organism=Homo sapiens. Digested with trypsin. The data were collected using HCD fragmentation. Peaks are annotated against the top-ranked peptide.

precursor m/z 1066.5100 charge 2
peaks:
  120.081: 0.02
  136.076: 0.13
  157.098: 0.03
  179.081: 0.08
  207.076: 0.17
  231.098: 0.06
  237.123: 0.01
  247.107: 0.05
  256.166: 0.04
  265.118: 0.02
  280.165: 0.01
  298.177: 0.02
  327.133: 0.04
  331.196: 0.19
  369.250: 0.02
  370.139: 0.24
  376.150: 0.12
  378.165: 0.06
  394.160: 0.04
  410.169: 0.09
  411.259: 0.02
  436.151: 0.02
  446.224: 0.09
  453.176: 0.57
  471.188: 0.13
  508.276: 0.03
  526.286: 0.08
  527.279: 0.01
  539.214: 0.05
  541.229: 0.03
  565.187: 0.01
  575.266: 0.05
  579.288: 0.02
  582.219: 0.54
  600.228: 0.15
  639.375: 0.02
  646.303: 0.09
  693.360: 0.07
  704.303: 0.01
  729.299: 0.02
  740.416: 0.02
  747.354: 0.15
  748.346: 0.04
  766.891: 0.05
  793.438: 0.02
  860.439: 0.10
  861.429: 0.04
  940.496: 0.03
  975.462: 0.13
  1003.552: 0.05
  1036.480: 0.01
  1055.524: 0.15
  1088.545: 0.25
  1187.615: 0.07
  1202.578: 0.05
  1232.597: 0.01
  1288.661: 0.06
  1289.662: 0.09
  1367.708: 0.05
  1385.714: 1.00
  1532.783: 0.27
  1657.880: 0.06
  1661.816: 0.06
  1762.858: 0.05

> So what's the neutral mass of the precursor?
2131.005 Da, found by subtracting 1.00728 from the m/z and multiplying the difference by 2.

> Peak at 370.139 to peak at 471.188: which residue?
Peak-to-peak difference 101.049; matches threonine (T), residue mass 101.048.

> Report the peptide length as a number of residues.
Residue count: 18.

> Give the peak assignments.
1385.714 (y13), 453.176 (b3-H2O), 582.219 (b4-H2O), 1532.783 (y14), 1088.545 (y10), 370.139 (b2), 331.196 (y3), 207.076 (b1), 600.228 (b4), 747.354 (y7), 136.076 (Imm-Y), 471.188 (b3), 975.462 (y9), 376.150 (internal YTE-H2O), 860.439 (y8), 446.224 (y4), 646.303 (y6), 1289.662 (y12 isotope), 179.081 (a1), 526.286 (internal PTVLD), 1187.615 (y11), 693.360 (y13++), 1661.816 (y15), 1288.661 (y12), 231.098 (internal TE), 378.165 (internal TEF), 766.891 (y14++), 575.266 (y5), 1367.708 (y13-H2O), 247.107 (internal YT-H2O), 1762.858 (y16), 394.160 (internal YTE), 541.229 (internal YTEF), 120.081 (Imm-F), 411.259 (internal PTVL), 639.375 (internal PTVLDI), 265.118 (internal YT), 298.177 (internal PTV), 237.123 (internal YT-CO), 280.165 (internal PTV-H2O)

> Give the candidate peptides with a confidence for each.
(+43.01)-YYTEFPTVLDITAEDPSK
Match probability: 99%
Lower-ranked matches: none

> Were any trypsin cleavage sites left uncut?
None were missed.

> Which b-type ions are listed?
b1, b2, b3 and b4.